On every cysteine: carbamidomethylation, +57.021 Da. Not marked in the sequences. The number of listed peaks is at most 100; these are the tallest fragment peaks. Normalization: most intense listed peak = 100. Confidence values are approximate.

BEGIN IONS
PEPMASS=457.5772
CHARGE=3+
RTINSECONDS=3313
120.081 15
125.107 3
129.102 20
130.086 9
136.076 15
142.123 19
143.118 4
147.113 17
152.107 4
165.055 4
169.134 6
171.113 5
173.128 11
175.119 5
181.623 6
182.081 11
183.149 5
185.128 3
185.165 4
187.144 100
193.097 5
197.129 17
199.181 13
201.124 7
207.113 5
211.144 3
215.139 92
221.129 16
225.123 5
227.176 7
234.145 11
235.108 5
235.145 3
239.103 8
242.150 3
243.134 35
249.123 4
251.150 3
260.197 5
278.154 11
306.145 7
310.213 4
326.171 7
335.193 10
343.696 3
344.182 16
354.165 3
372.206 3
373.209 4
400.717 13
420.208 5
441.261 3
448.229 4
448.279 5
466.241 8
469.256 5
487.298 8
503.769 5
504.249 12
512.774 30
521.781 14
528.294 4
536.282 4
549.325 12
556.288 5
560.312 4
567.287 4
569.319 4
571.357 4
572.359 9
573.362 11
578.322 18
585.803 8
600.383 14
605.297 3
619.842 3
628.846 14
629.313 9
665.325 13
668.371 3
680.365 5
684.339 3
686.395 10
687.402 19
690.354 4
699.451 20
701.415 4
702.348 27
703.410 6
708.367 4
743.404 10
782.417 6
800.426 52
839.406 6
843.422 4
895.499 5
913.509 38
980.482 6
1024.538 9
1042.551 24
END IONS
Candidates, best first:
1. LSFALHPTPEMK (0.90)
Modified residues: none
Molecular formula: C63H99N15O17S
Monoisotopic mass: 1369.7064 Da
Mass error: +2.4 ppm
Explained intensity: 16%
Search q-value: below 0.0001
Measured neutral mass: 1369.710 Da
Residues whose order the peaks leave open: F3-L5, P9-E10
Interpreted peaks: 702.348 y6, 129.102 y1-H2O, 147.113 y1, 120.081 imm(F), 504.249 y4, 173.128 a2, 278.154 y2, 335.193 b6++, 130.086 y1-NH3, 629.313 y11++, 585.803 y10++, 201.124 b2, 839.406 y7, 420.208 y7++, 684.339 y6-H2O, 605.297 y5
Likely co-fragmented peptide: ITLELGGHTLTSK [z=3] - 215.139 b2, 234.145 y2, 448.279 y4, 549.325 y5, 743.404 y7, 800.426 y8, 913.509 y9, 1042.551 y10

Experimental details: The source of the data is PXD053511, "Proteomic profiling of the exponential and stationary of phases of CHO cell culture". The biological material was derived from Cricetulus griseus. Recorded for this sample: strain: CHO-K1GS (non-antibody producing); material: cell pellet; medium: CD FortiCHO with 4 mM L-glutamine; treatment: cycloheximide before harvest; dose: 100 µg/ml for 5 min; time: 96 h (exponential phase). Enzymatic digestion was performed using trypsin. Mass spectrometer: Orbitrap Eclipse. Fragmentation method: HCD.